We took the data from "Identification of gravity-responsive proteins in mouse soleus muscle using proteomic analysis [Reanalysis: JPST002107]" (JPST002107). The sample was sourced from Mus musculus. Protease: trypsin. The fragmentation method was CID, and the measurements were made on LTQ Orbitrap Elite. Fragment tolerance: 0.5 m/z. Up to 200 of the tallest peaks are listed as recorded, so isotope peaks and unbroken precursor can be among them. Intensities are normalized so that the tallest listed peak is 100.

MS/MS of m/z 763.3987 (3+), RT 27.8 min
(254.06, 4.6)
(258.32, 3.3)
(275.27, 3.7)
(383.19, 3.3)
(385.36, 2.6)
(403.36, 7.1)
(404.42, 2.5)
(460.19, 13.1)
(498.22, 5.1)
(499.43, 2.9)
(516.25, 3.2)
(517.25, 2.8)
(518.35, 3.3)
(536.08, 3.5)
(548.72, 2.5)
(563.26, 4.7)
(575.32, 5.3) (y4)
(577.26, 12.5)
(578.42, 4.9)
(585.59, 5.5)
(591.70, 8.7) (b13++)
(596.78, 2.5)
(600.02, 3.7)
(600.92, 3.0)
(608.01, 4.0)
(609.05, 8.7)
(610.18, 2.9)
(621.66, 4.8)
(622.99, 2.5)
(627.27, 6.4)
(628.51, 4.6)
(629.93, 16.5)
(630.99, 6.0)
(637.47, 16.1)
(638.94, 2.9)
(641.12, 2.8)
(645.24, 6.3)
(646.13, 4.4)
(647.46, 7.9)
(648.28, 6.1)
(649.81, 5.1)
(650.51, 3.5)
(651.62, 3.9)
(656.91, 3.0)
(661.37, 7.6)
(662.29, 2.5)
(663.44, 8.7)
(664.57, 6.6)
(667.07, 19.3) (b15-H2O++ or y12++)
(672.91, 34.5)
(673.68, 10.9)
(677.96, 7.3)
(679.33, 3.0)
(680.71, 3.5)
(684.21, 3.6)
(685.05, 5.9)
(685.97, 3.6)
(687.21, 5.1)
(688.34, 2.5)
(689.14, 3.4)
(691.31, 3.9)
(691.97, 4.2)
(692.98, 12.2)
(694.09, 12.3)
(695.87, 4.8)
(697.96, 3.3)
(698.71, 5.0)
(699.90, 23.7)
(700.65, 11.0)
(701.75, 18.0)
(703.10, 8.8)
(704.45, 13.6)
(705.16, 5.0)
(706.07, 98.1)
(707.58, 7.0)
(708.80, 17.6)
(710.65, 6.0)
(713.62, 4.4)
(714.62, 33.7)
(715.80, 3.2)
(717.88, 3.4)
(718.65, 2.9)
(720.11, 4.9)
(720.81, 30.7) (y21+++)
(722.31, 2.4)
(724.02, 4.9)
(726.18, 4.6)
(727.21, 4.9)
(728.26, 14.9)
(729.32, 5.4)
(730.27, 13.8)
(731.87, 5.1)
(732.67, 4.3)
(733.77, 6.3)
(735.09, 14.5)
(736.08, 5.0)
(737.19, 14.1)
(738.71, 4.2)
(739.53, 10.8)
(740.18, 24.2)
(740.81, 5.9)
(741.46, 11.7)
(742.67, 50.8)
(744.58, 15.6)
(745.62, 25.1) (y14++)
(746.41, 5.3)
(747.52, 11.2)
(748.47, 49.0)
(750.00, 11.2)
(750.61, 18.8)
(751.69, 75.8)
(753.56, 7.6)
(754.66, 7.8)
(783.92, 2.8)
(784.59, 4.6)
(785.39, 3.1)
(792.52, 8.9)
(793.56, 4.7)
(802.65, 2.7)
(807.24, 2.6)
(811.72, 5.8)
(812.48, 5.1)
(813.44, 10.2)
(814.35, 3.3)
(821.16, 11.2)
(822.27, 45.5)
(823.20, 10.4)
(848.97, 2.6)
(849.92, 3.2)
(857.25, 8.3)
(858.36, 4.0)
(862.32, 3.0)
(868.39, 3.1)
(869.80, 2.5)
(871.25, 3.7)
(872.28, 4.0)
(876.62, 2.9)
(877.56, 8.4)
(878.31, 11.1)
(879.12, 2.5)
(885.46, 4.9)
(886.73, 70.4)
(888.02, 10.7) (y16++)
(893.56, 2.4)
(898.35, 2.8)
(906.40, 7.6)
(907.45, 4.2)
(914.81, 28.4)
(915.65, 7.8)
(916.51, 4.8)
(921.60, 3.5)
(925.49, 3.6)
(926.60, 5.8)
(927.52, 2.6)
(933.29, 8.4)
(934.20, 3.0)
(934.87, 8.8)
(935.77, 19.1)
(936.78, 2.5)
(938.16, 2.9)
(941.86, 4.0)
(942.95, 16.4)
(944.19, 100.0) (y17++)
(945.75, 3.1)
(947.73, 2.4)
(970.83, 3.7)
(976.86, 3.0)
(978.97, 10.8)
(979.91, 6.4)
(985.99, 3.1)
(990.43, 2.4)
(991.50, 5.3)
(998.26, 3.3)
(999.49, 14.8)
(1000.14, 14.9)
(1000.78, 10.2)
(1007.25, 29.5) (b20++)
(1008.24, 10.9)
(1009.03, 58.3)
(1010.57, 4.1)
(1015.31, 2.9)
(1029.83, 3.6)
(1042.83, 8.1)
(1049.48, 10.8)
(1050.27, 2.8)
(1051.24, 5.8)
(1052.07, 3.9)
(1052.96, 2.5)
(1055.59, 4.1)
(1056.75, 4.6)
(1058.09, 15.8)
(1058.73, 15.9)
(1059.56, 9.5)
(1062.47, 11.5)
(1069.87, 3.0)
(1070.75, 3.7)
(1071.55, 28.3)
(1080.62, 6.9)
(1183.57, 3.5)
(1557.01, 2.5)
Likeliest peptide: [Carbamidomethyl]-AGGTGLERGVAGVPAEFSIWTR, probability 0.30
Observed mass: 2287.174 Da